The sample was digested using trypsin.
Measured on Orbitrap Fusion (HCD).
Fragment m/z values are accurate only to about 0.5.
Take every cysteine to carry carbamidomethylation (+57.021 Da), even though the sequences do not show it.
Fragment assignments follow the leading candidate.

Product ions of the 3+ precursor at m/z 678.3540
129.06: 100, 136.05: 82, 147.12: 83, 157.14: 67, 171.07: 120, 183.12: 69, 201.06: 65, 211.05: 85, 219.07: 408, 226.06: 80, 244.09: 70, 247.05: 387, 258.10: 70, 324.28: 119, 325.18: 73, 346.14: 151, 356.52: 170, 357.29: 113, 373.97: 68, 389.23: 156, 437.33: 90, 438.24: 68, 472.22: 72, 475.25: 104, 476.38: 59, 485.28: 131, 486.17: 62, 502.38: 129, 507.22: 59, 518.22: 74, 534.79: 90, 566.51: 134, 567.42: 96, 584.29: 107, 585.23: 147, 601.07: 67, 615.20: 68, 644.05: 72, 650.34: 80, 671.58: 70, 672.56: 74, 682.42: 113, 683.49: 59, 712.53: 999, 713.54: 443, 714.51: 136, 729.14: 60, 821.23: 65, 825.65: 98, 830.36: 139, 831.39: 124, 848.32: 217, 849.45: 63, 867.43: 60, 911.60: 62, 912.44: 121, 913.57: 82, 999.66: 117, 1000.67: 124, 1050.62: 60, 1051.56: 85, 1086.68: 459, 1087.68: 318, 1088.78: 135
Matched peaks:
m/z 147.12: y1 +K
m/z 389.23: y3 +LE
m/z 502.38: y4 +L
m/z 712.53: y6 +PL
m/z 825.65: y7 +I
m/z 912.44: y8 +S
m/z 999.66: y9 +S
m/z 1086.68: y10 +S
m/z 644.05: y12^2 +TV
m/z 247.05: b2 +DM
m/z 346.14: b3 +V
m/z 475.25: b4 +E
m/z 848.32: b8
m/z 518.22: b10^2 +VS
m/z 129.06: y1-H2O
m/z 258.10: y2-H2O
m/z 485.28: y4-NH3
m/z 534.79: y10-H2O^2
m/z 615.20: b6-H2O
m/z 830.36: b8-H2O
m/z 219.07: a2
m/z 672.56: parent-H2O^3
m/z 713.54: y6 13C
m/z 849.45: b8 13C
m/z 913.57: y8 13C
m/z 1087.68: y10 13C
Candidates:
- DMVETGNTVSSSIPLLLEK | low
- DMVETGNTVSSSIPLLIEK | low
Neutral mass: 2032.040 Da